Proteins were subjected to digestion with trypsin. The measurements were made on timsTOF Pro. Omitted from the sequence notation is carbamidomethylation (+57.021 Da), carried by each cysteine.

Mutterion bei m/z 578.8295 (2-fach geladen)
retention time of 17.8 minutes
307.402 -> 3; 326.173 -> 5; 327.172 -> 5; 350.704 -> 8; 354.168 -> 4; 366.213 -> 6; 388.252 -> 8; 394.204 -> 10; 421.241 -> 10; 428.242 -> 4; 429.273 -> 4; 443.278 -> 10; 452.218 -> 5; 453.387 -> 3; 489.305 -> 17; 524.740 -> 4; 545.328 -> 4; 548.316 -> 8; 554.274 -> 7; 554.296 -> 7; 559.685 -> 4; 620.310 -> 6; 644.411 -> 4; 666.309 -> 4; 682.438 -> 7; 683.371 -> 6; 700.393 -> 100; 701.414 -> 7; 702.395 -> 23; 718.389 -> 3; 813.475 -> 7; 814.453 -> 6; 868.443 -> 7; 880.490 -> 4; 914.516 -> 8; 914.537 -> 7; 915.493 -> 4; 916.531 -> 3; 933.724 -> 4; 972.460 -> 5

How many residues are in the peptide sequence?
Residue count: 11.

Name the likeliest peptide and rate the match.
ELTLPNTVAAK
Posterior probability: 99%
Other contenders: nothing close

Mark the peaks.
* 700.39 = y7
* 489.31 = y5
* 388.25 = y4
* 350.70 = y7++
* 813.48 = y8
* 554.30 = PNTVAA internal
* 914.54 = y9
* 683.37 = y7-NH3
* 326.17 = b3-H2O